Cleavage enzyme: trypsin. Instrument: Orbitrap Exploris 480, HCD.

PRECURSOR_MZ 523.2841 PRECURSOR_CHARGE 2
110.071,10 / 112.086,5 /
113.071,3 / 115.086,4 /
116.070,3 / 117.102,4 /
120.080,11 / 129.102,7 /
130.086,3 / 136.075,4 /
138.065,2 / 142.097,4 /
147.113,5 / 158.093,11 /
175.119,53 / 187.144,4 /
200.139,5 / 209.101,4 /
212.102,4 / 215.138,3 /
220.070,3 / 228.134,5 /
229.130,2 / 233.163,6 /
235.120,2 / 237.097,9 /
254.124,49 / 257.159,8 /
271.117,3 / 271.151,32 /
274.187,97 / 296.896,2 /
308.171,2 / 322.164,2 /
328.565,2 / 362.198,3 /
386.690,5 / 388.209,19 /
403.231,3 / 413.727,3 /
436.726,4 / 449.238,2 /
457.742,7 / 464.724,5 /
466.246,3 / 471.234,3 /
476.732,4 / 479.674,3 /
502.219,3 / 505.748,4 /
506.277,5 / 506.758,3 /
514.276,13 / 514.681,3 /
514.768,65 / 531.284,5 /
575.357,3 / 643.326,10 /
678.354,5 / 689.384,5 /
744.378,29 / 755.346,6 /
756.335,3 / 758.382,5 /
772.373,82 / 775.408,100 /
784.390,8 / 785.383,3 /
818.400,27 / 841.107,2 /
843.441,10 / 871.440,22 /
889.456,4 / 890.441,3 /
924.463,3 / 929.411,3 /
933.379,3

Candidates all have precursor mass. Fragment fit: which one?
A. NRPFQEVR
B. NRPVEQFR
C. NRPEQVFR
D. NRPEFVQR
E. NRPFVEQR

Selected: A, NRPFQEVR.

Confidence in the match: 0.99
Ion assignments: 775.408 -> y6 | 274.187 -> y2 | 772.373 -> b6 | 514.768 -> prec-NH3++ | 175.119 -> y1 | 254.124 -> b2-NH3 | 271.151 -> b2 | 744.378 -> a6 | 871.440 -> b7 | 388.209 -> y6++ | 514.276 -> prec-H2O++ | 158.093 -> y1-NH3 | 120.080 -> Imm-F | 643.326 -> b5 | 843.441 -> a7 | 257.159 -> y2-NH3 | 457.742 -> y7-NH3++ | 755.346 -> b6-NH3 | 678.354 -> y5 | 112.086 -> Imm-R-NH3 | 386.690 -> b6++ | 531.284 -> y4 | 758.382 -> y6-NH3 | 403.231 -> y3